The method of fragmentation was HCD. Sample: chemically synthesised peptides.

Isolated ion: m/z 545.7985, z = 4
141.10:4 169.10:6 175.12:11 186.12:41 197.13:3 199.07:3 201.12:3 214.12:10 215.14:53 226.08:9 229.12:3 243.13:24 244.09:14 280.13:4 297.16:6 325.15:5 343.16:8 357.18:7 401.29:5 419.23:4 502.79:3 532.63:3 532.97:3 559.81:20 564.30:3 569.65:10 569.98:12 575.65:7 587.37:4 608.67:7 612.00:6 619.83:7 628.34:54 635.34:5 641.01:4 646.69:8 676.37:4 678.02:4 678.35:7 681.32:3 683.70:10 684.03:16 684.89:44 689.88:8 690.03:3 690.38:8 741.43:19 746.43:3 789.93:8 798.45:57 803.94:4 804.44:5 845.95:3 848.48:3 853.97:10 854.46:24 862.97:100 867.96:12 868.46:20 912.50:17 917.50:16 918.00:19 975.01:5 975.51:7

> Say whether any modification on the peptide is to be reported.
The answer is no.

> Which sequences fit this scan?
LENVENLLHNRNFWILR
Confidence: very strong, 99%
Lower-ranked matches: -

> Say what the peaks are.
175.12 -> y1+, 186.12 -> int(NV-CO), 201.12 -> int(VE-CO), 214.12 -> int(NV), 215.14 -> a2+, 226.08 -> int(EN-H2O), 229.12 -> int(VE), 243.13 -> b2+, 244.09 -> int(EN), 325.15 -> int(ENV-H2O), 343.16 -> int(ENV), 357.18 -> b3+, 401.29 -> y3+, 419.23 -> y9+++, 502.79 -> y7++, 532.63 -> y12+++, 532.97 -> y12+++ isotope, 559.81 -> y8++, 575.65 -> y13+++, 587.37 -> y4+, 608.67 -> y14+++, 619.83 -> y9-NH3++, 628.34 -> y9++, 646.69 -> y15+++, 676.37 -> y10-NH3++, 681.32 -> b6-H2O+, 684.89 -> y10++, 741.43 -> y11++, 789.93 -> y12-NH3++, 798.45 -> y12++, 848.48 -> y6+, 853.97 -> y13-H2O++, 854.46 -> y13-NH3++, 862.97 -> y13++, 912.50 -> y14++

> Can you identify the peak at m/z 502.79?
The peak at m/z 502.79 belongs to y7++, i.e. the last 7 residues (RNFWILR), charge 2+.

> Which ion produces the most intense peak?
What appears at m/z 862.97 is y13++, namely the last 13 residues (ENLLHNRNFWILR), charge 2+.

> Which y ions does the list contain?
y1, y3, y4, y6, y7, y8, y9, y10, y11, y12, y13, y14 and y15.